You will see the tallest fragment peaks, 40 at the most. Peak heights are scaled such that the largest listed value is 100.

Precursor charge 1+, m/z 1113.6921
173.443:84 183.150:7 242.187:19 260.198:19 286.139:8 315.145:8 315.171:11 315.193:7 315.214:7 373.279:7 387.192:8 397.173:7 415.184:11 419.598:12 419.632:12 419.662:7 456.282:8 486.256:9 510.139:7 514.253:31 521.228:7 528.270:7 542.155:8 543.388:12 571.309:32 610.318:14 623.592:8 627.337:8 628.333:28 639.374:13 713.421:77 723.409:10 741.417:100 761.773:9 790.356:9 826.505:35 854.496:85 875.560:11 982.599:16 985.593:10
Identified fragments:
mz,ion
741.417,b7
854.496,b8
713.421,a7
826.505,a8
571.309,b5
628.333,b6
242.187,y2-18
260.198,y2
982.599,b9
610.318,b6-18
543.388,y5
415.184,int. EDGI
723.409,b7-18
985.593,y9
456.282,b4
286.139,int. DGI
373.279,y3
Suggested sequence: KVVEDGILKL
Confidence: 99%
Calculated monoisotopic mass: 1112.6805 Da
Intensity explained: 63%
Bond coverage: 7 of 9
Protein match: Catenin alpha-1 (CTNNA1, P35221)
Position in protein: 155-164
Taxon: Homo sapiens
Neutral mass: 1112.685 Da
Order not fixed by the main ion series: V2-E4

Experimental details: The material is from Homo sapiens. The samples were not digested with a protease. Spectrometer: Orbitrap Fusion.